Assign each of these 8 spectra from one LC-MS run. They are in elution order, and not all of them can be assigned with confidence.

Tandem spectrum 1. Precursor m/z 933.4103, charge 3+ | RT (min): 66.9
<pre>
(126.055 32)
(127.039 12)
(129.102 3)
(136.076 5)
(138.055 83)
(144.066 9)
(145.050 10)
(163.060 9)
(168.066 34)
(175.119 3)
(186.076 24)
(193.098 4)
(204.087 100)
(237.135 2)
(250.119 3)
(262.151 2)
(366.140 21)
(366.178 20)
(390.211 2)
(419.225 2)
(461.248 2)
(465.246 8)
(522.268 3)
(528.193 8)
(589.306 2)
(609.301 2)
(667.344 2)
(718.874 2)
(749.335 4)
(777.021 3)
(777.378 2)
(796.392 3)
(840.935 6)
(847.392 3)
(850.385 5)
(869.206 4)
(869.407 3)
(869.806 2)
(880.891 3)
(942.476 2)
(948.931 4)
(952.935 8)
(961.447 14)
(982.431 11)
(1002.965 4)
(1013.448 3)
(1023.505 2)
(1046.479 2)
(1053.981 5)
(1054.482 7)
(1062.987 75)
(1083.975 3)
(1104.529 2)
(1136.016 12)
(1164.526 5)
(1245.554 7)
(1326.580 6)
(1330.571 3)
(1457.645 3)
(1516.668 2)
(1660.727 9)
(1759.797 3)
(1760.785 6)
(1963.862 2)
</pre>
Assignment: DLHVGSSVN[+876.3223]YTC[+57.0215]QAQSR
Estimated probability: 0.90
Precursor mass error: +4.3 ppm | Precursor neutral mass: 2797.209 Da | Residues the ladder does not order: D1-L2, S7-N9
Explained peaks:
m/z 204.087: HexNAc oxonium
m/z 138.055: HexNAc fragment oxonium
m/z 1062.987: Y1^2
m/z 168.066: HexNAc-2H2O oxonium
m/z 186.076: HexNAc-H2O oxonium
m/z 366.140: HexHexNAc oxonium
m/z 366.178: b3
m/z 961.447: Y0^2
m/z 1136.016: Y1+Fuc^2
m/z 1660.727: b15
m/z 144.066: HexNAc fragment oxonium
m/z 465.246: b4
m/z 528.193: Hex2HexNAc oxonium
m/z 1245.554: Y3^2
m/z 1326.580: Y4^2
m/z 1164.526: Y2^2
m/z 850.385: y7
m/z 136.076: Y immonium
m/z 749.335: y6
m/z 1013.448: y8
m/z 1457.645: y13
m/z 847.392: y15^2
m/z 175.119: y1
m/z 522.268: b5
m/z 461.248: y4
m/z 262.151: y2
m/z 609.301: b6
m/z 237.135: internal-HV
m/z 390.211: y3
m/z 589.306: y5

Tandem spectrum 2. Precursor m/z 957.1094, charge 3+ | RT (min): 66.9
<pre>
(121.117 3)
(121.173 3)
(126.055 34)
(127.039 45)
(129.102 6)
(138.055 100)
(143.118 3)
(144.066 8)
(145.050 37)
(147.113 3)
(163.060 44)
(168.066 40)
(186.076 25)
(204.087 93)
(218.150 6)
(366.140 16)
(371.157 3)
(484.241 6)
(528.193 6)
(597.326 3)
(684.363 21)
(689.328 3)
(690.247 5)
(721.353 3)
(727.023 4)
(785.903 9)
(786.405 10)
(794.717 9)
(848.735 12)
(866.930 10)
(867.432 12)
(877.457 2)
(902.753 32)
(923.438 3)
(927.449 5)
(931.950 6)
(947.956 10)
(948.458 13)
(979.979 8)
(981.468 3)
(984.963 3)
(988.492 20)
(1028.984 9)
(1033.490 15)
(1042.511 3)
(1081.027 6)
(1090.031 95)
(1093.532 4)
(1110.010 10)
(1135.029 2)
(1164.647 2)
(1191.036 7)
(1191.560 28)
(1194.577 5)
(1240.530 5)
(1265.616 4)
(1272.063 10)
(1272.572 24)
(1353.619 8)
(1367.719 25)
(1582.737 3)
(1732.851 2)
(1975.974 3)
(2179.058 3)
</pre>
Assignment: IPDSAINATSERPNYEAK plus an N-glycan near 892 Da; its composition is open, taking the precursor as the M+1 isotope peak
Estimated probability: 0.90
Precursor neutral mass: 2868.306 Da
Explained peaks:
m/z 138.055: HexNAc fragment oxonium
m/z 1090.031: Y1^2
m/z 204.087: HexNAc oxonium
m/z 168.066: HexNAc-2H2O oxonium
m/z 902.753: Y4^3
m/z 186.076: HexNAc-H2O oxonium
m/z 988.492: y8-H2O
m/z 366.140: HexHexNAc oxonium
m/z 848.735: Y3^3
m/z 794.717: Y2^3
m/z 1353.619: Y4^2
m/z 144.066: HexNAc fragment oxonium
m/z 129.102: y1-H2O
m/z 528.193: Hex2HexNAc oxonium
m/z 218.150: y2
m/z 931.950: y17^2
m/z 484.241: b5
m/z 1194.577: y10
m/z 727.023: Y1^3
m/z 1265.616: y11
m/z 1093.532: y9
m/z 721.353: y6
m/z 1975.974: Y0
m/z 2179.058: Y1
m/z 923.438: y17-NH3^2
m/z 597.326: b6
m/z 371.157: internal-PDSA
m/z 147.113: y1
m/z 877.457: y7

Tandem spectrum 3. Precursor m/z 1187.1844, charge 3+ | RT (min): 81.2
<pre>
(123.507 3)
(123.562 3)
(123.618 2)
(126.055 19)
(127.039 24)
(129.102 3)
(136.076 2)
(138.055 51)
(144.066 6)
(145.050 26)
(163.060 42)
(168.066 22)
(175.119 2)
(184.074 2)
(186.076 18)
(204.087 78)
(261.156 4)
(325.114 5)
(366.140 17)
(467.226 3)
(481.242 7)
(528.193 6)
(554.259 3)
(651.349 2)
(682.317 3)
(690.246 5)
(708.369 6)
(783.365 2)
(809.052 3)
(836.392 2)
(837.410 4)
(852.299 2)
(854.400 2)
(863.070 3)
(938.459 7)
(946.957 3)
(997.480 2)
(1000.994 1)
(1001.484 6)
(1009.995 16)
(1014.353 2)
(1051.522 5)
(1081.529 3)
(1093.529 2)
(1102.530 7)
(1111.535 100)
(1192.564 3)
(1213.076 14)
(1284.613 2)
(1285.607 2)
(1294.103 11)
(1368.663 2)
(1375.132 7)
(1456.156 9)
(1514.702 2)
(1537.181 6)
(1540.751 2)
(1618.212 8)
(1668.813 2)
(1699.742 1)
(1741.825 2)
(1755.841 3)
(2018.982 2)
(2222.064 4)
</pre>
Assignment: no reliable match
Precursor neutral mass: 3558.531 Da

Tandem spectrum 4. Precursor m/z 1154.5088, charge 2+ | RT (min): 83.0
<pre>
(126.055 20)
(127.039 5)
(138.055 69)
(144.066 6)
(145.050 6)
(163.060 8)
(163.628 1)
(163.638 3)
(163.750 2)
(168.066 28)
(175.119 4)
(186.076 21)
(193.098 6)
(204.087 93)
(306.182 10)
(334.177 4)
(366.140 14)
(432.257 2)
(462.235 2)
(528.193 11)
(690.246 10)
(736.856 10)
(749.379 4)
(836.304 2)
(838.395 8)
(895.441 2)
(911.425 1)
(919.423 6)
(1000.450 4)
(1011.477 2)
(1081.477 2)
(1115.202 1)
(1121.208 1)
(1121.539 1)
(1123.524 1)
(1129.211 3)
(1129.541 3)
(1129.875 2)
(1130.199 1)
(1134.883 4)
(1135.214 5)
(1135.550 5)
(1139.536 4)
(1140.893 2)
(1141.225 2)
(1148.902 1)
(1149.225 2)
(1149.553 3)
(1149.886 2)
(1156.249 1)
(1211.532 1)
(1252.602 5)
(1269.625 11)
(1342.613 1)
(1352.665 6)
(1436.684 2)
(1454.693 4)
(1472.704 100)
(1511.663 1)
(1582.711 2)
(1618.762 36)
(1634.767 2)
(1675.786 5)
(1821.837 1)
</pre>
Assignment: not identified
Precursor neutral mass: 2307.003 Da

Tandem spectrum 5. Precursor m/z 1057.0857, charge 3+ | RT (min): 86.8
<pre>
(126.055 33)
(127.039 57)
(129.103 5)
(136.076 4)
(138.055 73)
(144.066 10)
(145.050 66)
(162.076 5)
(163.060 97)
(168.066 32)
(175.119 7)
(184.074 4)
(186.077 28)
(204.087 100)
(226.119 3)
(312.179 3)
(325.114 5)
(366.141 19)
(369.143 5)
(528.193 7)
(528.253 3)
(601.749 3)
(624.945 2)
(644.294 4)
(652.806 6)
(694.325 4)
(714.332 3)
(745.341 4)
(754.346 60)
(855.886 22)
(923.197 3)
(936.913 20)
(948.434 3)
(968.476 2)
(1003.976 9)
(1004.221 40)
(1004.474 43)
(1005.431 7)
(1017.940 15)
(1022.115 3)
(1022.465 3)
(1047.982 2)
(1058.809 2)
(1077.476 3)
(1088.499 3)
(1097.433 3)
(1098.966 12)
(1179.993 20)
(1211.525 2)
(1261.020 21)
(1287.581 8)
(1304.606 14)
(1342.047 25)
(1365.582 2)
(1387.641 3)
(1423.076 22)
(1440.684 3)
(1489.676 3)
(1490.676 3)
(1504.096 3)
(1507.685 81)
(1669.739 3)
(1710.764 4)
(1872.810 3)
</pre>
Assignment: LN[+1864.6342]ESFWSEHR
Estimated probability: 0.90
Precursor mass error: +2.1 ppm | Precursor neutral mass: 3168.235 Da | Residues the ladder does not order: L1-N2, S4-F5, S7-E8
Explained peaks:
m/z 204.087: HexNAc oxonium
m/z 1507.685: Y1
m/z 138.055: HexNAc fragment oxonium
m/z 754.346: Y1^2
m/z 168.066: HexNAc-2H2O oxonium
m/z 186.077: HexNAc-H2O oxonium
m/z 855.886: Y2^2
m/z 936.913: Y3^2
m/z 366.141: HexHexNAc oxonium
m/z 1017.940: Y4^2
m/z 1304.606: Y0
m/z 1098.966: Y5^2
m/z 144.066: HexNAc fragment oxonium
m/z 175.119: y1
m/z 528.193: Hex2HexNAc oxonium
m/z 652.806: Y0^2
m/z 1710.764: Y2
m/z 948.434: y7
m/z 714.332: y5
m/z 1077.476: y8
m/z 528.253: y4
m/z 312.179: y2
m/z 1872.810: Y3
m/z 624.945: Y3^3

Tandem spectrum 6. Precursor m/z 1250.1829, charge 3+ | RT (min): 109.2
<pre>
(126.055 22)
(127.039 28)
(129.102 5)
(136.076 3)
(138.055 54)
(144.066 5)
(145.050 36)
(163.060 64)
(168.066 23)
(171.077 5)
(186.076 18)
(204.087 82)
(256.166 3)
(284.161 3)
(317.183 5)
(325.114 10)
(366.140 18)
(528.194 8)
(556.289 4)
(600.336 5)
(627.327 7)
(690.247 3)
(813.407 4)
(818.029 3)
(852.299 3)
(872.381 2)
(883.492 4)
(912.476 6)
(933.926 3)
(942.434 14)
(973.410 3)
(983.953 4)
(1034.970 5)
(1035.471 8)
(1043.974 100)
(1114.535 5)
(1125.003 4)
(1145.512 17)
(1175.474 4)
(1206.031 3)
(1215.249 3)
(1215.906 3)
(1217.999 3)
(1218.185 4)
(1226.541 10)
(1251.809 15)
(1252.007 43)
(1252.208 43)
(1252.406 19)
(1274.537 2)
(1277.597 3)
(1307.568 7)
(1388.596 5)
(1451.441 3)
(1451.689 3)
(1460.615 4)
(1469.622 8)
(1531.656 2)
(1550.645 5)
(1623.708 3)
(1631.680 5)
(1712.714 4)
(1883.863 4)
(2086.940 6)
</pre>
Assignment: FTIGHAWVSDYGSSDNK, glycosylated (about 1865 Da of glycan, composition uncertain)
Estimated probability: 0.90
Precursor neutral mass: 3747.527 Da
Explained peaks:
m/z 1043.974: Y1^2
m/z 204.087: HexNAc oxonium
m/z 138.055: HexNAc fragment oxonium
m/z 168.066: HexNAc-2H2O oxonium
m/z 366.140: HexHexNAc oxonium
m/z 186.076: HexNAc-H2O oxonium
m/z 1145.512: Y2^2
m/z 942.434: Y0^2
m/z 1226.541: Y3^2
m/z 528.194: Hex2HexNAc oxonium
m/z 1307.568: Y4^2
m/z 627.327: b6
m/z 912.476: b8
m/z 2086.940: Y1
m/z 144.066: HexNAc fragment oxonium
m/z 129.102: y1-H2O
m/z 1114.535: b10
m/z 1388.596: Y5^2
m/z 813.407: b7
m/z 556.289: b5
m/z 1883.863: Y0
m/z 1623.708: b15
m/z 1277.597: b11
m/z 818.029: Y3^3
m/z 136.076: Y immonium

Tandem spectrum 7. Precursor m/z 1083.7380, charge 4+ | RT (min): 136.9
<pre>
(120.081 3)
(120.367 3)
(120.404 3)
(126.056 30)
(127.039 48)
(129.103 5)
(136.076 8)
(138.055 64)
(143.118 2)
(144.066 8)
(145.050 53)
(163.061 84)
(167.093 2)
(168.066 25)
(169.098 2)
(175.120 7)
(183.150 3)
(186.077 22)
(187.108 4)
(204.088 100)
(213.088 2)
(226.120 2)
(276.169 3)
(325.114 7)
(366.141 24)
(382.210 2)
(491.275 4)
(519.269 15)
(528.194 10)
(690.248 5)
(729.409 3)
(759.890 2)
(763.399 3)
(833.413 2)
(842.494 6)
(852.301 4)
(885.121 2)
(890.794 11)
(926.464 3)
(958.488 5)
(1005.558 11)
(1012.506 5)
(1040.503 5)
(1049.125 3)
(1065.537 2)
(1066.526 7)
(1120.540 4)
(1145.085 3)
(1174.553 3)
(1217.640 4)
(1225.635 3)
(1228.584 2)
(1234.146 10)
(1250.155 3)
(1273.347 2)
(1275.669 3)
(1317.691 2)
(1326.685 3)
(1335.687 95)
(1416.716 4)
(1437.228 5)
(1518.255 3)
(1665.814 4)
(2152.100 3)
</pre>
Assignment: GNPIHPILYPDVNSLNYGN[+1864.6342]LTR
Estimated probability: 0.90
Precursor mass error: +5.3 ppm | Precursor neutral mass: 4330.923 Da | Residues the ladder does not order: G1-I4, P6-I7, P10-D11, V12-L20
Explained peaks:
m/z 204.088: HexNAc oxonium
m/z 1335.687: Y1^2
m/z 138.055: HexNAc fragment oxonium
m/z 168.066: HexNAc-2H2O oxonium
m/z 366.141: HexHexNAc oxonium
m/z 186.077: HexNAc-H2O oxonium
m/z 519.269: b5
m/z 890.794: Y1^3
m/z 1005.558: b9
m/z 1234.146: Y0^2
m/z 528.194: Hex2HexNAc oxonium
m/z 136.076: Y immonium
m/z 144.066: HexNAc fragment oxonium
m/z 1066.526: Y4^3
m/z 175.120: y1
m/z 842.494: b8
m/z 958.488: Y2^3
m/z 1012.506: Y3^3
m/z 1437.228: Y2^2
m/z 1120.540: Y5^3
m/z 491.275: a5
m/z 1217.640: b11
m/z 1518.255: Y3^2
m/z 729.409: b7
m/z 276.169: y2
m/z 213.088: internal-PD
m/z 382.210: b4

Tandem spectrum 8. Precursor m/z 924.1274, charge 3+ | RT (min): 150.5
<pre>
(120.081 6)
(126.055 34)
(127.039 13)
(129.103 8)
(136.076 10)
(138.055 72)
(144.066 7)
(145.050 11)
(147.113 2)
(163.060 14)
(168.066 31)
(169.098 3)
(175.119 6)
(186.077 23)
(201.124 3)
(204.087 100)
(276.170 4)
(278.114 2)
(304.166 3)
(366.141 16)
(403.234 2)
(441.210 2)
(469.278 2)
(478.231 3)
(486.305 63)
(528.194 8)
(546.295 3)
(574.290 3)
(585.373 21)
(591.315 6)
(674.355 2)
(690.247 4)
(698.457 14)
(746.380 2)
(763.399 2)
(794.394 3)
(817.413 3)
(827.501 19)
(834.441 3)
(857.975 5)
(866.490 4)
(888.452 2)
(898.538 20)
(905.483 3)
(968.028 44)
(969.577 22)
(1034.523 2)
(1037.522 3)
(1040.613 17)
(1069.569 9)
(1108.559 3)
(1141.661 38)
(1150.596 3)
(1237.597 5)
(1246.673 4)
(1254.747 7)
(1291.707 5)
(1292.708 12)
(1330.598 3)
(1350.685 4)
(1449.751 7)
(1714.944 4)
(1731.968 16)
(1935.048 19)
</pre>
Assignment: VTYNITAAAELVPLTR with an N-glycan of about 1038 Da, composition not settled
Estimated probability: 0.90
Precursor neutral mass: 2769.360 Da
Explained peaks:
m/z 204.087: HexNAc oxonium
m/z 138.055: HexNAc fragment oxonium
m/z 486.305: y4
m/z 968.028: Y1^2
m/z 1141.661: y11
m/z 168.066: HexNAc-2H2O oxonium
m/z 186.077: HexNAc-H2O oxonium
m/z 969.577: y9
m/z 585.373: y5
m/z 898.538: y8
m/z 1935.048: Y1
m/z 827.501: y7
m/z 1040.613: y10
m/z 366.141: HexHexNAc oxonium
m/z 1731.968: Y0
m/z 698.457: y6
m/z 136.076: Y immonium
m/z 1069.569: Y2^2
m/z 528.194: Hex2HexNAc oxonium
m/z 144.066: HexNAc fragment oxonium
m/z 1254.747: y12
m/z 175.119: y1
m/z 591.315: b5
m/z 1246.673: b12
m/z 276.170: y2
m/z 866.490: Y0^2
m/z 201.124: b2
m/z 817.413: b8-NH3
m/z 478.231: b4
m/z 834.441: b8
m/z 905.483: b9
m/z 574.290: b5-NH3
m/z 1150.596: Y3^2
m/z 746.380: b7-NH3
m/z 888.452: b9-NH3
m/z 1034.523: b10
m/z 674.355: b6-H2O
m/z 763.399: b7
m/z 278.114: internal-YN
m/z 469.278: y4-NH3

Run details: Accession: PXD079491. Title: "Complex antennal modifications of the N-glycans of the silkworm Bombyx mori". This one is from Bombyx mori. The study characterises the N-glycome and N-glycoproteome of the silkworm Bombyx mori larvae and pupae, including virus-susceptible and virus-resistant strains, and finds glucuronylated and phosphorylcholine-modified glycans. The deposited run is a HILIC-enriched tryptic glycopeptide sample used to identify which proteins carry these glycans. Silkworm proteins, HILIC-enriched and trypsin-digested in solution (or gel bands in-gel digested), run on an Ultimate 3000 nano-HPLC with PepMap precolumn and a Q Exactive HF by LC-MS/MS. Sample conditions: extract: HILIC glycopeptide enrichment, trypsin in-solution digest. The digesting enzyme was trypsin. MS/MS on Q Exactive HF, fragmentation by HCD.